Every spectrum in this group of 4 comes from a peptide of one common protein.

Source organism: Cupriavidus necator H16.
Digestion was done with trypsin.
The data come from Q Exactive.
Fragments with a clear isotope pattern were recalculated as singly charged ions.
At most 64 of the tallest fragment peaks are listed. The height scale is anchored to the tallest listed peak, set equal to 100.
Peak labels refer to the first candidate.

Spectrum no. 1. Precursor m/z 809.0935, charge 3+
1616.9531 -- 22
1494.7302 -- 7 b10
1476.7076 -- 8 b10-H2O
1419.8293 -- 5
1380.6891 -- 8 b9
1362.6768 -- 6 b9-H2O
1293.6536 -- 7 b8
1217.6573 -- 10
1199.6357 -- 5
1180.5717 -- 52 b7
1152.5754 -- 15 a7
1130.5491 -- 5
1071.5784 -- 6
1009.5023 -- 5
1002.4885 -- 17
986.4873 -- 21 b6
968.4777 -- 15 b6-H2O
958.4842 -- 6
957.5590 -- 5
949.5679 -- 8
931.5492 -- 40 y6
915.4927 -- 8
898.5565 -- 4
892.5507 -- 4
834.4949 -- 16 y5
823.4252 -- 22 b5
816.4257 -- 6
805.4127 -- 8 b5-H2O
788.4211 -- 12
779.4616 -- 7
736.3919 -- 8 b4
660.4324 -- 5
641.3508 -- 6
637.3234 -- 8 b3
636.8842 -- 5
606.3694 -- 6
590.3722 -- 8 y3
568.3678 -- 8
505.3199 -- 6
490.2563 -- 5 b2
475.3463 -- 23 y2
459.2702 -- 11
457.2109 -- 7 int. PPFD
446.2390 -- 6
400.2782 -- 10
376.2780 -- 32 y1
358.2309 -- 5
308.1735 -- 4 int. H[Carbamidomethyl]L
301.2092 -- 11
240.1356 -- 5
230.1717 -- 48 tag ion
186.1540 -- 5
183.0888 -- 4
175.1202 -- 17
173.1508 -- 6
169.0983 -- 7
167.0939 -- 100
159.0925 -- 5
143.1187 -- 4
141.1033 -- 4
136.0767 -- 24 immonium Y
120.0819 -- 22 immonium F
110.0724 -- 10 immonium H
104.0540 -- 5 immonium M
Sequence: [TMT6plex]-MEFVSYH[Carbamidomethyl]LSNPPFDVK[TMT6plex], 90%

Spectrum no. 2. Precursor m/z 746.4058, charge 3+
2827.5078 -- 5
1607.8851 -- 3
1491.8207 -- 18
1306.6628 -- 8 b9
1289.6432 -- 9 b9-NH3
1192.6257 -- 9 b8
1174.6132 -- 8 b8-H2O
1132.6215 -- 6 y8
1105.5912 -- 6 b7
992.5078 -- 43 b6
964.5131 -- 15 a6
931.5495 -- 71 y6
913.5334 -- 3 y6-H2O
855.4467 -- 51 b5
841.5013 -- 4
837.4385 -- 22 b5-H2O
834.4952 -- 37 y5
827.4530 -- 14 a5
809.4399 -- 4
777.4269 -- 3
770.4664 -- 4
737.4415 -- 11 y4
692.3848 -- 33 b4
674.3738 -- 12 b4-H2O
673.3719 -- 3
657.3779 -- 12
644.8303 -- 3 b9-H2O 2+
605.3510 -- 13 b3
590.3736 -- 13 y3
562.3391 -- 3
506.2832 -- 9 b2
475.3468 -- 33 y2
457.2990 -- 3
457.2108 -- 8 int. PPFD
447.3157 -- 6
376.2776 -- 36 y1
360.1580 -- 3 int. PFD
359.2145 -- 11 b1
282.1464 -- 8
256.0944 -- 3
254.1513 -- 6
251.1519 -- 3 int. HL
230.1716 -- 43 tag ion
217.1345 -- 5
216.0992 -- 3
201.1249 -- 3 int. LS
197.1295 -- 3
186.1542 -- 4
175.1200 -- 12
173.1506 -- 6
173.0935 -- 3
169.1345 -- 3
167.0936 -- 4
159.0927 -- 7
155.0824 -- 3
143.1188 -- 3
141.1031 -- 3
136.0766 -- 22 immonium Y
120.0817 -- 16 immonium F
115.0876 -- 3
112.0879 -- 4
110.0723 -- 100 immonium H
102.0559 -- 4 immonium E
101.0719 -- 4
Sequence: [TMT6plex]-EFVSYHLSNPPFDVK[TMT6plex], 99%

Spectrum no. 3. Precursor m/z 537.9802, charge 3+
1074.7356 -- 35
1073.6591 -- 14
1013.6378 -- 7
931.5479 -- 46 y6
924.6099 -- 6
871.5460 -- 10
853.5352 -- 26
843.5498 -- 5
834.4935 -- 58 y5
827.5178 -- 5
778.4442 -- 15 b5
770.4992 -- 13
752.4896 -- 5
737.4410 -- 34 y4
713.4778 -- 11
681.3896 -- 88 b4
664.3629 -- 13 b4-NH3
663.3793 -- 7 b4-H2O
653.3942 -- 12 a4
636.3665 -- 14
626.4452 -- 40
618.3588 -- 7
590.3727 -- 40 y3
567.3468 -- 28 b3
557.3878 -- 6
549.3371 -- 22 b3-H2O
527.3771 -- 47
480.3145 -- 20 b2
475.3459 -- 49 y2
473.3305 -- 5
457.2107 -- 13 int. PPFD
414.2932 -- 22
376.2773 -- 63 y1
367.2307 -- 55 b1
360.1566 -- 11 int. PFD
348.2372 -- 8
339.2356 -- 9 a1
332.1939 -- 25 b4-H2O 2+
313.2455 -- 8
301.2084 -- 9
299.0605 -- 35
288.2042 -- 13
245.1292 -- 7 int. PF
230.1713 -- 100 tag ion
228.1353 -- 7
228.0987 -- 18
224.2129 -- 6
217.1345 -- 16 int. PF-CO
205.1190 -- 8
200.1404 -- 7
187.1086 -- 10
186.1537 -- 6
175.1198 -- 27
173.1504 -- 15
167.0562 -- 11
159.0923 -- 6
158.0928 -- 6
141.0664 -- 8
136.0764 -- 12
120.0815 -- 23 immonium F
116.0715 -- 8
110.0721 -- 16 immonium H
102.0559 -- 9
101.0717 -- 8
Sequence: [TMT6plex]-HLSNPPFDVK[TMT6plex], 99%

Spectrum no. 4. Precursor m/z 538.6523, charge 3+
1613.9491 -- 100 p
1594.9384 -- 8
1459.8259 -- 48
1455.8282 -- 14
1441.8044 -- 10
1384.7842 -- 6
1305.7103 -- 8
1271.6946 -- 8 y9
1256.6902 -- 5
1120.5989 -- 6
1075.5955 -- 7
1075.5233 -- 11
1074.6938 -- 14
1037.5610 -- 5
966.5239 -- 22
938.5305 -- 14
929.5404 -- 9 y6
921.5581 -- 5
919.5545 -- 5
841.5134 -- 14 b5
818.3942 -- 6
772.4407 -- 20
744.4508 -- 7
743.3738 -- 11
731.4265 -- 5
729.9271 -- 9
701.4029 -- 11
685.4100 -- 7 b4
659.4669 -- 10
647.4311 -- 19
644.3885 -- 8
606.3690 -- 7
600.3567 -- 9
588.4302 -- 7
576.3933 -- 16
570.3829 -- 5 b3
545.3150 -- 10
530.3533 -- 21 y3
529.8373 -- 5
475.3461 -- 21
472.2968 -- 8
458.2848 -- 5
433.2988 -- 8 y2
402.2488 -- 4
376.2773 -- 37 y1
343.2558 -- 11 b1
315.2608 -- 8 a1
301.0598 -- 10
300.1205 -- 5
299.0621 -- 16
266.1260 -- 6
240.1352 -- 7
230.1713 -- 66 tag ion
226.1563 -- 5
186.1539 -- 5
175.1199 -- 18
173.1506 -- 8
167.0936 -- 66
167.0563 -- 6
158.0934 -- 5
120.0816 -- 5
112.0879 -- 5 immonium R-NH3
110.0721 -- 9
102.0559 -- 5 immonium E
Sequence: [TMT6plex]-IINDRENPGK[TMT6plex], 99%

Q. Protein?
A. DNA-directed RNA polymerase subunit beta (rpoB, Q0K606).

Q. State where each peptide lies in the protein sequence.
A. MEFVSYHLSNPPFDVK (72-87), EFVSYHLSNPPFDVK (73-87), HLSNPPFDVK (78-87), IINDRENPGK (107-116).

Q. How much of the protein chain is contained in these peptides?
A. 26 of the 1368 residues, or 2%.